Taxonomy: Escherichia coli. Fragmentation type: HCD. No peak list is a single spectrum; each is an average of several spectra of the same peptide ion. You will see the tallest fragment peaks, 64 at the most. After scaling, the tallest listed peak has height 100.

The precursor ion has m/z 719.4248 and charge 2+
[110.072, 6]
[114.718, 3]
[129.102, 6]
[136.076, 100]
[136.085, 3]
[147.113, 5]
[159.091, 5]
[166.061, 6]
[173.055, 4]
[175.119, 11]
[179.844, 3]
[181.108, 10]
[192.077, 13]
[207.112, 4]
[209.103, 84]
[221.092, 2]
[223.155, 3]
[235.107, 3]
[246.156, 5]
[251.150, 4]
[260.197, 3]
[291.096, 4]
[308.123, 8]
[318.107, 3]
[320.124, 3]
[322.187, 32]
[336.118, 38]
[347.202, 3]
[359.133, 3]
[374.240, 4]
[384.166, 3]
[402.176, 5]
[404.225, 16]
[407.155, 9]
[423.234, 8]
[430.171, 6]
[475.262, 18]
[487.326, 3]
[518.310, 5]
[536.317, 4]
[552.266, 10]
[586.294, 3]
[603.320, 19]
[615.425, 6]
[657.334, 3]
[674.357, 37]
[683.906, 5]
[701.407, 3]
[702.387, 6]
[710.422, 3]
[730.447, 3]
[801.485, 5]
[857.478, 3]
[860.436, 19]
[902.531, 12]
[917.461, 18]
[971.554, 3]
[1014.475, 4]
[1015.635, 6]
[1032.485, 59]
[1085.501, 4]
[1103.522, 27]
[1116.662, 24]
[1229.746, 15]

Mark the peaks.
y1+ (147.113), y2+ (260.197), y3+ (374.240), y4+ (487.326), y5+ (615.425), y6+ (730.447), y7+ (801.485), y8+ (902.531), y10+ (1116.662), y11+ (1229.746), y12++ (683.906), b2+ (209.103), b3+ (322.187), b4+ (423.234), b5+ (536.317), y1-H2O+ (129.102), b5-H2O+ (518.310), a2+ (181.108), parent-H2O++ (710.422), imm(H) (110.072)

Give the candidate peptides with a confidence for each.
AHITLTADKLNIK - very strong, 99%

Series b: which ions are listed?
b2, b3, b4 and b5.

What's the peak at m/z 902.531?
That peak, m/z 902.531, is y8+: the last 8 residues (TADKLNIK), charge 1+.

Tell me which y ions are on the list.
y1, y2, y3, y4, y5, y6, y7, y8, y10, y11 and y12.